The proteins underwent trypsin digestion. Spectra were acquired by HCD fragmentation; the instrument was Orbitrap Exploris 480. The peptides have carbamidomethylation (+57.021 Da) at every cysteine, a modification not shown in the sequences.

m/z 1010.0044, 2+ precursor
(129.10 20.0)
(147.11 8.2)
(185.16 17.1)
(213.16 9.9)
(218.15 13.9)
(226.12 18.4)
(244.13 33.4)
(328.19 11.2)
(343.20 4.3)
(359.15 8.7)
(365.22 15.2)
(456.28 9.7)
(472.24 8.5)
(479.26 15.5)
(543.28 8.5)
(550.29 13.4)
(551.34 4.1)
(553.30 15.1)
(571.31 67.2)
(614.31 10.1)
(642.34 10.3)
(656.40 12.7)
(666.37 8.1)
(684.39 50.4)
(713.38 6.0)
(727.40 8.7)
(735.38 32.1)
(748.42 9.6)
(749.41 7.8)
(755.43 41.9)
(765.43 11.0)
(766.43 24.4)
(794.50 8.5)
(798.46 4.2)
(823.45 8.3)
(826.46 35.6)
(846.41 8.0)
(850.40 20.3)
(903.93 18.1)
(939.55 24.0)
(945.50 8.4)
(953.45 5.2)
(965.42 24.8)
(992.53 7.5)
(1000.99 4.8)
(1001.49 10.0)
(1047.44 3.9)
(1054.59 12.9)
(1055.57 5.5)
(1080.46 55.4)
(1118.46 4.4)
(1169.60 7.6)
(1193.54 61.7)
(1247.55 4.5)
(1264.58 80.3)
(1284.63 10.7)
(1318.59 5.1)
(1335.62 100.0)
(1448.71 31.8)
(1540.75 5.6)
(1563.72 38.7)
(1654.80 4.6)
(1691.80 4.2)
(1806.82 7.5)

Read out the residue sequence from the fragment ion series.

Taking the precursor at m/z 1010.0044 with its charge of 2+, we get a neutral mass of 2017.994 Da.

From the C-terminus, the y series, with water plus one proton (19.018) as its origin:
y1 147.11: +128.09 = K
y2 218.15: +71.04 = A
y3 365.22: +147.07 = F
y4 479.26: +114.04 = N
y5 550.29: +71.03 = A
y7 735.38: +185.09 = possibly A + N, or G + Q
y8 850.40: +115.02 = D
y9 965.42: +115.02 = D
y10 1080.46: +115.04 = D
y11 1193.54: +113.08 = L/I
y12 1264.58: +71.04 = A
y13 1335.62: +71.04 = A
y14 1448.71: +113.09 = L/I
y15 1563.72: +115.01 = D
y16 1691.80: +128.08 = K
Difference between MH+ and the last y ion: 327.20 = unidentified residues

The b ions, taken from the N-terminus, build up from a proton (1.007):
b2 213.16: +212.15 = possibly L/I + V
b3 328.19: +115.03 = D
b4 456.28: +128.09 = K
b5 571.31: +115.03 = D
b6 684.39: +113.08 = L/I
b7 755.43: +71.04 = A
b8 826.46: +71.03 = A
b9 939.55: +113.09 = L/I
b10 1054.59: +115.04 = D
b11 1169.60: +115.01 = D
b12 1284.63: +115.03 = D
b ion 1540.75: +256.12 = a mass that would fit Q + Q
b ion 1654.80: +114.05 = N
What is left from the last b ion to MH+ less water: 346.19 = unidentified residues

Reading, N- to C-terminus: <gap 212.15>DKDLAALDDD<gap 185.09>ANFAK (unresolved stretches are given as masses). L is written for L/I.

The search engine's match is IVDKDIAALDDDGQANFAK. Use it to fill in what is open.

212.15 = IV (calculated 212.152)
185.09 = GQ (calculated 185.080)
Calculated mass 2017.996 Da; observed 2017.994 Da.

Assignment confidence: confident
Assignments:
y1 147.11
y2 218.15
y3 365.22
y4 479.26
y5 550.29
y7 735.38
y8 850.40
y9 965.42
y10 1080.46
y11 1193.54
y12 1264.58
y13 1335.62
y14 1448.71
y15 1563.72
y16 1691.80
y16++ 846.41
y17++ 903.93
y18++ 953.45
b2 213.16
b3 328.19
b4 456.28
b5 571.31
b6 684.39
b7 755.43
b8 826.46
b9 939.55
b10 1054.59
b11 1169.60
b12 1284.63
b15 1540.75
b16 1654.80
y1-H2O 129.10
y12-NH3 1247.55
y13-NH3 1318.59
b5-H2O 553.30
a2 185.16
a6 656.40
prec-H2O++ 1000.99
prec-NH3++ 1001.49
internal-DK 244.13
internal-DKD 359.15
internal-DKDI 472.24